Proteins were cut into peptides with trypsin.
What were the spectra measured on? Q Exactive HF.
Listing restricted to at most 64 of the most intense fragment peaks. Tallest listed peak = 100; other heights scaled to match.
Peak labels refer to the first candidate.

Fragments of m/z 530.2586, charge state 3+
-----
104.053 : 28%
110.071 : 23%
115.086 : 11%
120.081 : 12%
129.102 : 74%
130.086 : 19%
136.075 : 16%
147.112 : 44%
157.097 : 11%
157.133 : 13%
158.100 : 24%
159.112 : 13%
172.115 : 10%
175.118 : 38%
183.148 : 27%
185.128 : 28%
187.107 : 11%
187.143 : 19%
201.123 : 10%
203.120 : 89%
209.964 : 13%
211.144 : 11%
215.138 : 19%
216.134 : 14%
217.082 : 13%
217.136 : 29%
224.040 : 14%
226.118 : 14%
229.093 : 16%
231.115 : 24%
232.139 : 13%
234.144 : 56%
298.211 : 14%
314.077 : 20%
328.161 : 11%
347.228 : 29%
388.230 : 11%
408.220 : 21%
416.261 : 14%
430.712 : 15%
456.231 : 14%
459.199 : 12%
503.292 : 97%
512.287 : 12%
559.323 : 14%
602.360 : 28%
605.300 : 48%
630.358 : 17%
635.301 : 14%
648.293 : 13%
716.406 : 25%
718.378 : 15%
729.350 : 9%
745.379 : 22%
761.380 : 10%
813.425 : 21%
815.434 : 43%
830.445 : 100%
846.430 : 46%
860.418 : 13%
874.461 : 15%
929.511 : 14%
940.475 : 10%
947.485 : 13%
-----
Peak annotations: y1-H2O 129.10; y1 147.11; imm. M 104.05; y1-NH3 130.09; y7++ 430.71; b2 216.13; y5 635.30; y7 860.42; b7 729.35
Sequence: SKNNGIDPQEMVEK
Estimated probability: 90%
Elemental formula: C65H109N19O25S | Theoretical neutral mass: 1587.7563 Da | Precursor mass error: -1.4 ppm | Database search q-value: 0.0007 | Order not fixed by the main ion series: S1-K2, N3-D7, P8-Q9, E10-E13